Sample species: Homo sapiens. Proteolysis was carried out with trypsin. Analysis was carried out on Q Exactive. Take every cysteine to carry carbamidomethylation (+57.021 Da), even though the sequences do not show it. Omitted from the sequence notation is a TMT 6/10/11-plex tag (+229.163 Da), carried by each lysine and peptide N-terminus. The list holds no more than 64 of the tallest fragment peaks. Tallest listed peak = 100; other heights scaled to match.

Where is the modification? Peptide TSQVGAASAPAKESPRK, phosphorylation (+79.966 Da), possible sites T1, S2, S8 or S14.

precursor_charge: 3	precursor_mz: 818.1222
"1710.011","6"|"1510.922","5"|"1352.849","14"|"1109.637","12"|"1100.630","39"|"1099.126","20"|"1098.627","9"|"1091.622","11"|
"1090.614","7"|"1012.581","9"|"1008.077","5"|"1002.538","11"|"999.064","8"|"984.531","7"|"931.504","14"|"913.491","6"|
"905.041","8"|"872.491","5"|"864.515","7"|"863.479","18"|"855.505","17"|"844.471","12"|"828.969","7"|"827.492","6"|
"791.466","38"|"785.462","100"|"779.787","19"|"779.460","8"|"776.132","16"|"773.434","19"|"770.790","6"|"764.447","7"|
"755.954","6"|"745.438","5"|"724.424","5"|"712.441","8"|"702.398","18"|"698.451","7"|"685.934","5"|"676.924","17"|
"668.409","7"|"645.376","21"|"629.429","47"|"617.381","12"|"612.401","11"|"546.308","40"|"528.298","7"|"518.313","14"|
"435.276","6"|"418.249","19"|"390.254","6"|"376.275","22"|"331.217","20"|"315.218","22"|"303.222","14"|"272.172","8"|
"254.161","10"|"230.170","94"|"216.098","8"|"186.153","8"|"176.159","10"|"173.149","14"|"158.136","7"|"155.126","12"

On the basis of b12^2 at 764.447, b8 at 931.504 and b9 at 1002.538, the site that fits is S14, not S8. S14, not S2, is consistent with b2 at 418.249, b3 at 546.308 and b4 at 645.376. Take b1 at 331.217, b3 at 546.308 and b4 at 645.376: this evidence fits S14 and not T1. Site: S14. Peptide: TSQVGAASAPAKES(ph)PRK.

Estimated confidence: 99%
Fragment annotation:
ion	m/z
y1	376.275
y3	629.429
y3^2	315.218
b1	331.217
b2	418.249
b3	546.308
b4	645.376
b5	702.398
b6	773.434
b7	844.471
b8	931.504
b9	1002.538
b12^2	764.447
b13^2	828.969
y3-NH3	612.401
y4-H3PO4	698.451
y5-H3PO4	827.492
y8-H3PO4	1352.849
y8-H3PO4^2	676.924
y9-H3PO4^2	712.441
y10-H3PO4	1510.922
y10-H3PO4^2	755.954
y13-H3PO4	1710.011
y13-H3PO4^2	855.505
y14-H3PO4^2	905.041
y16-H3PO4^2	1012.581
b3-H2O	528.298
b8-H2O	913.491
b9-H2O	984.531
b14-H3PO4^2	863.479
a1	303.222
a2	390.254
a3	518.313
a4	617.381
a6	745.438
parent-H3PO4^3	785.462
internal-SQ	216.098
internal-PR	254.161
tag ion	230.170